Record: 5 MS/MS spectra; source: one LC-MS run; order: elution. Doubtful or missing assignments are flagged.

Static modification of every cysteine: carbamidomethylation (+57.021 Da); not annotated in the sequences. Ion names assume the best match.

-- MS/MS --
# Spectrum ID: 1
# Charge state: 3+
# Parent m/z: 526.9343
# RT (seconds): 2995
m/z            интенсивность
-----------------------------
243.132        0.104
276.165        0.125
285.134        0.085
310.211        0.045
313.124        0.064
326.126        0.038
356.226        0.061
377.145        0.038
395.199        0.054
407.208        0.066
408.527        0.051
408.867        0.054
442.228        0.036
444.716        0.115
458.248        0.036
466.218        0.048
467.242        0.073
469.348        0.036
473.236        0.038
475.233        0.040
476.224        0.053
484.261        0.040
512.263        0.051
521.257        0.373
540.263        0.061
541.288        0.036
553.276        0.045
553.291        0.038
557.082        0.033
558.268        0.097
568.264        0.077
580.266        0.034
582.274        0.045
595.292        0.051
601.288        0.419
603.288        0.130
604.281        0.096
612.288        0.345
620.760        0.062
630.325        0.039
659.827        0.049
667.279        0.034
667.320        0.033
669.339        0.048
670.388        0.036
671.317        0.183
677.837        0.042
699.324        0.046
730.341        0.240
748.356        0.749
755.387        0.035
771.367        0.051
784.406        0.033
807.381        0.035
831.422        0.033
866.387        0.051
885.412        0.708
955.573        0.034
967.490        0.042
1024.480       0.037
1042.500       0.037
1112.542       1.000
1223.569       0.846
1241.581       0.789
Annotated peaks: 243.13 b2, 276.17 y2, 285.13 internal-HF, 326.13 internal-GHM, 407.21 y3, 408.53 y11^3, 467.24 b4, 521.26 y9^2, 601.29 y5, 603.29 y11-18^2, 612.29 y11^2, 659.83 y12-18^2, 730.34 y6-18, 748.36 y6, 831.42 b8, 885.41 y7, 1024.48 y9-17, 1112.54 y10, 1223.57 y11
Call: ELLE[-18.0106]AGVHFGHMTR
Confidence: 85%
Modifications: dehydration on E4 | Theoretical neutral mass: 1577.7773 Da | Mass error: +2.4 ppm | Protein match: Small ribosomal subunit protein uS2 (rpsB, A5FJG9) | Location: 9-22 | Organism: Flavobacterium johnsoniae

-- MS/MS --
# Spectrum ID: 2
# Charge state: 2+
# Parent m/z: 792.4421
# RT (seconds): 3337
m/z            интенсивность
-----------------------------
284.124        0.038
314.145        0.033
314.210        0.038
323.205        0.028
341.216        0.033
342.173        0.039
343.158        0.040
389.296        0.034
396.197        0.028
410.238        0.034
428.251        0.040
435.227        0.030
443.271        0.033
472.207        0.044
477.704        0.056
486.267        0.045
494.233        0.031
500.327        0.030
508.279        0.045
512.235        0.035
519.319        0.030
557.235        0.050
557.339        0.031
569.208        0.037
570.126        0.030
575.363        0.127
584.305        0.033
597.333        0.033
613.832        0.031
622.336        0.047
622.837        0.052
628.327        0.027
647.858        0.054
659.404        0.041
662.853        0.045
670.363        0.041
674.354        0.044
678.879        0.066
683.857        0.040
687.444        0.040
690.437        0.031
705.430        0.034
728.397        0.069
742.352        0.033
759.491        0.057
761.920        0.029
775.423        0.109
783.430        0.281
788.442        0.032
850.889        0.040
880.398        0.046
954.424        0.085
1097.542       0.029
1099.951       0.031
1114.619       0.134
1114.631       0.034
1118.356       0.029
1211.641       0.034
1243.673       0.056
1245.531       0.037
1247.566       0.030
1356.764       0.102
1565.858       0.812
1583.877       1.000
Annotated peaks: 314.15 internal-NQA, 323.21 b3-18, 341.22 b3, 428.25 internal-LADK, 557.34 y5-17, 584.31 b5, 613.83 y11-17^2, 622.34 y11^2, 622.84 y11^2 isotope, 662.85 b12^2, 670.36 y12-17^2, 678.88 y12^2, 687.44 y6, 783.43 p-18^2, 880.40 b8-17, 1114.62 y10, 1243.67 y11, 1356.76 y12, 1583.88 p
Call: QVIENNQALADKLK
Confidence: 70%

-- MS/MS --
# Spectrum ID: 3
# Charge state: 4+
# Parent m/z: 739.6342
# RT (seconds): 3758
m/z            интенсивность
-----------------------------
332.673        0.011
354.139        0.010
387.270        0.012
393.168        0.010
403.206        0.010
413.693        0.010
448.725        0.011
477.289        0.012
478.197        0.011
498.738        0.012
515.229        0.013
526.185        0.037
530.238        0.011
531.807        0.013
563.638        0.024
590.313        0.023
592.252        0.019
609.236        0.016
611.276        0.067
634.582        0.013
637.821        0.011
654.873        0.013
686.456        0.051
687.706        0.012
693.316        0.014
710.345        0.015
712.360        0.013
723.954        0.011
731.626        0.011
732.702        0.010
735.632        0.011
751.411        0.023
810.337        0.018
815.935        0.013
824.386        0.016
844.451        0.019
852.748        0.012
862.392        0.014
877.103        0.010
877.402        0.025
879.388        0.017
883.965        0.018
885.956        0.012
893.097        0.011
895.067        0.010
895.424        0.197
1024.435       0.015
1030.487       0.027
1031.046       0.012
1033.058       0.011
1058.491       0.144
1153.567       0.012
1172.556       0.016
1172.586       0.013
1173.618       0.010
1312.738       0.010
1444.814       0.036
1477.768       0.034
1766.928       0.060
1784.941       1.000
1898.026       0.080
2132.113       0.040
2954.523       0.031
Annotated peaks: 354.14 internal-EHS, 387.27 y3, 531.81 y9-18^2, 611.28 b6, 686.46 y6, 687.71 y18^3, 693.32 b7-17, 710.35 b7, 751.41 y13^2, 815.94 y14^2, 824.39 b8, 844.45 y15^2, 877.40 b9-18, 883.97 y16-18^2, 895.42 b9, 1030.49 a10, 1031.05 y18^2, 1058.49 b10, 1153.57 b11-18, 1444.81 y12, 1766.93 y16-18, 1784.94 y16, 1898.03 y17, 2132.11 y19
Call: LT[-18.0106]NGNEVNAYIPGEGHNLQEHSIVLVR
Confidence: 25%
Lower-ranked matches: LTNGNE[-18.0106]VNAYIPGEGHNLQEHSIVLVR (prob. 10%)
Localization is not certain.

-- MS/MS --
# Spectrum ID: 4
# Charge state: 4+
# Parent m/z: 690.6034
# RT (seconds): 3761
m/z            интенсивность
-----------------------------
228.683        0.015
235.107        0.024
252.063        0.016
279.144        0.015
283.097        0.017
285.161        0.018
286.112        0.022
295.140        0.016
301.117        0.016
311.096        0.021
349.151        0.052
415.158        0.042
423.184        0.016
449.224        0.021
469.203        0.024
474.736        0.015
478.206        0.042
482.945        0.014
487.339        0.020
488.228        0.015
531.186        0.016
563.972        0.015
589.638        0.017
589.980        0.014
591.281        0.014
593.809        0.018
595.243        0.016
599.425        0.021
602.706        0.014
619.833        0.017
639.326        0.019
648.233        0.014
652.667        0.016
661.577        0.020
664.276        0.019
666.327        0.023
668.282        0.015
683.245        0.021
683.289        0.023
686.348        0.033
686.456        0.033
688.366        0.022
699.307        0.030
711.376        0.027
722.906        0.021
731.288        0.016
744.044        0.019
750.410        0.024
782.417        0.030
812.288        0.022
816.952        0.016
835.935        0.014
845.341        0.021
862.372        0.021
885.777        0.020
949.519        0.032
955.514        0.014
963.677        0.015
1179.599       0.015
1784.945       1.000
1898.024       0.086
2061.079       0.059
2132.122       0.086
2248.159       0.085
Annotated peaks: 235.11 internal-AY, 286.11 b3, 301.12 internal-GNE, 349.15 internal-NAY, 415.16 b4, 478.21 internal-PGEGH, 599.43 y5, 686.35 p-17^4, 686.46 y6, 699.31 b7, 711.38 y19^3, 722.91 y12^2, 782.42 y21^3, 835.94 y15-17^2, 845.34 b8-17, 862.37 b8, 949.52 y17^2, 1784.95 y16, 1898.02 y17, 2061.08 y18, 2132.12 y19
Call: NGNEVNAYIPGEGHNLQEHSIVLVR
Confidence: 90%
Modifications: none | Theoretical neutral mass: 2758.3787 Da | Mass error: +2.1 ppm | Protein match: Small ribosomal subunit protein uS12 (rpsL, A5FMY5) | Location: 59-83 | Organism: Flavobacterium johnsoniae | Specificity: one end was not made by the enzyme

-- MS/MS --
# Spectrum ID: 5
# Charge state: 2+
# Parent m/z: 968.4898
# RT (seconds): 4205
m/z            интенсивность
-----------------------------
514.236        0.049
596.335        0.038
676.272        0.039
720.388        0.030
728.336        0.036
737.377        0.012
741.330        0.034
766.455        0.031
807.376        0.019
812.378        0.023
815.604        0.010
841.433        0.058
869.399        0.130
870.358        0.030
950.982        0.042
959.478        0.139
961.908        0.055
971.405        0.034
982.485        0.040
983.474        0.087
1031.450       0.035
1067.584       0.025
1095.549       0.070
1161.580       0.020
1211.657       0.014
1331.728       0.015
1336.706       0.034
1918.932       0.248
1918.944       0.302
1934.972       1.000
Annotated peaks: 728.34 b7, 741.33 y6, 812.38 y7, 869.40 y8, 959.48 p-18^2, 982.49 y9, 1067.58 b10, 1095.55 y10, 1336.71 y12
Call: QGQTGQQLLLGAYSAMNR
Confidence: 90%
Modifications: none | Theoretical neutral mass: 1934.9632 Da | Mass error: +0.9 ppm | Specificity: one end was not made by the enzyme

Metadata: The analysed material came from Flavobacterium johnsoniae. Conditions of this sample: medium: CYE medium. The peptides result from digestion with trypsin. Analysis was carried out on timsTOF Pro.